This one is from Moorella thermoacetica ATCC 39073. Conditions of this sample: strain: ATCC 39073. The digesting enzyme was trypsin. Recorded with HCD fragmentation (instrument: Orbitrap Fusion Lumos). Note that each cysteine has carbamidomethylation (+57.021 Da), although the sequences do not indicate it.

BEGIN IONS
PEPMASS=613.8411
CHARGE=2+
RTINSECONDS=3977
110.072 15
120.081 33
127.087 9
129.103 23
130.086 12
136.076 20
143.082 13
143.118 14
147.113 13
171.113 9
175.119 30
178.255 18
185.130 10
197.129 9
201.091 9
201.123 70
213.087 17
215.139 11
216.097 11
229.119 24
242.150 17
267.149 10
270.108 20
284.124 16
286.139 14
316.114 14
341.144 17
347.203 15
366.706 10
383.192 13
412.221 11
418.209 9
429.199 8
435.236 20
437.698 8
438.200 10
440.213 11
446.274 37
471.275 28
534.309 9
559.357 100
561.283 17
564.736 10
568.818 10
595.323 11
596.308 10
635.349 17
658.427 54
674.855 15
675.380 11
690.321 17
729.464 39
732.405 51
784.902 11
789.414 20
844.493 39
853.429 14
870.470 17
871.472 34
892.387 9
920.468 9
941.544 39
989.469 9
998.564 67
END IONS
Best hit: DLGPDAVIVATR
P(correct): 0.99
Runners-up: none close
Modifications: none
Share of listed intensity explained: 51%
Cleavages seen: 9 of 11
Precursor neutral mass: 1225.668 Da
Labelled peaks: 175.12 y1 +R | 347.20 y3 +AT | 446.27 y4 +V | 559.36 y5 +I | 658.43 y6 +V | 729.46 y7 +A | 844.49 y8 +D | 941.54 y9 +P | 471.28 y9(2+) | 998.56 y10 +G | 229.12 b2 +DL | 286.14 b3 +G | 383.19 b4 +P | 201.12 a2 | 143.12 internal-LG-28 | 171.11 internal-LG | 213.09 internal-PD | 270.11 internal-GPD | 284.12 internal-PDA | 341.14 internal-GPDA
Probable second peptide in the scan: KFGVEVEMSTPTVPYR/3 at m/z 613.98, with 435.24 y3 | 635.35 y5 | 732.41 y6 | 789.41 b7